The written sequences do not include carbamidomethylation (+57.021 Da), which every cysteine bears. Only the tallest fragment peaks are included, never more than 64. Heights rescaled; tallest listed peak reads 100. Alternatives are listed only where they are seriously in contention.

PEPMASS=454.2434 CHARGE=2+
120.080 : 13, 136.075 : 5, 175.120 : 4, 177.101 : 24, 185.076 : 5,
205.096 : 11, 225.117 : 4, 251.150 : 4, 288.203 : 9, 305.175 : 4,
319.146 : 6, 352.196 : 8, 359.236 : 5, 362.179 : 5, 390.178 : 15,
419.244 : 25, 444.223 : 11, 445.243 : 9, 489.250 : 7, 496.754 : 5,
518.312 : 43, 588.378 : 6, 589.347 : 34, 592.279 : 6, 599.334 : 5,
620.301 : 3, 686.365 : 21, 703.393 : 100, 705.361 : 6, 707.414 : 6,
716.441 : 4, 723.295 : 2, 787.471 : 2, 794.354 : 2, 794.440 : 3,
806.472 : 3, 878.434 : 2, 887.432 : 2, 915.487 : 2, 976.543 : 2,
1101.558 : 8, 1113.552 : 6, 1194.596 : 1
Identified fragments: [(175.120, "y1"), (288.203, "y2"), (419.244, "y3"), (518.312, "y4"), (589.347, "y5"), (703.393, "y6"), (352.196, "y6++"), (205.096, "b2"), (319.146, "b3"), (390.178, "b4"), (489.250, "b5"), (251.150, "y4-NH3++"), (686.365, "y6-NH3"), (177.101, "a2"), (445.243, "precursor-H2O++"), (120.080, "imm F")]
Candidate sequences:
- GFNAVMIR [99%]
Explained intensity: 75% | Bond coverage: 6 of 7 | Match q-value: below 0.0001 | Source protein: Mitochondrial carnitine/acylcarnitine carrier protein (SLC25A20, A0A8D1QS37) | Protein positions: 268-275 | Neutral mass: 906.472 Da | Residues whose order the peaks leave open: G1-F2

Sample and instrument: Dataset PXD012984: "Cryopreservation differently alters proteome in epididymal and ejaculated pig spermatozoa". Species: Sus scrofa domesticus. Experimental condition: material: spermatozoa. Protein cleavage by trypsin. Note that the instrument was TripleTOF 5600.